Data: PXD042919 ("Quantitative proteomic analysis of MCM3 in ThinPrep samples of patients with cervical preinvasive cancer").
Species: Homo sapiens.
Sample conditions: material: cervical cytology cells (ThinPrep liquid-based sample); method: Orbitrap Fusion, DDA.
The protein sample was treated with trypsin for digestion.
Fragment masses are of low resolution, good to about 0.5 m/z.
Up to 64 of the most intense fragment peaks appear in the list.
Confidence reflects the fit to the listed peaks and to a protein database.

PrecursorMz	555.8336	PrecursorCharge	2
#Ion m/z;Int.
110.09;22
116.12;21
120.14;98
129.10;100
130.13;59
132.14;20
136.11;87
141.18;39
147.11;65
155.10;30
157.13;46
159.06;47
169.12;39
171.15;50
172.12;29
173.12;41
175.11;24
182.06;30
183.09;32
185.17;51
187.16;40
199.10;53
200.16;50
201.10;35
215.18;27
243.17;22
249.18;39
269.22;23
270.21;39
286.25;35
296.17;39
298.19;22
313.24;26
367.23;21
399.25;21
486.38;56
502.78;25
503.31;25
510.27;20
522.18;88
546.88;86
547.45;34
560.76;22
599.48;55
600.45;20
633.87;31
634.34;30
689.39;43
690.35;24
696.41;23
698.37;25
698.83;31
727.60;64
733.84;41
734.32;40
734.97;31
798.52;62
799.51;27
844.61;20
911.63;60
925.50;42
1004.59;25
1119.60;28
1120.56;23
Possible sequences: {"QALAQISLPR(me)": 0.85, "anything else": 0.15}
Molecular formula: C49H87N15O14 | Theoretical neutral mass: 1109.6557 Da | Precursor error: -2.7 ppm | From protein: Myeloperoxidase (MPO, P05164) | Observed mass: 1109.653 Da | Order taken from the database: Q1-A2, P9-R10
Marked peaks: 546.88 parent-H2O 2+; 727.60 y6; 798.52 y7; 911.63 y8; 486.38 y4; 599.48 y5; 171.15 y1-H2O; 296.17 b3-NH3; 286.25 y2; 183.09 b2-NH3; 182.06 b2-H2O; 799.51 y7 isotope; 313.24 b3; 269.22 y2-NH3; 399.25 y3; 367.23 b4-NH3; 600.45 y5 isotope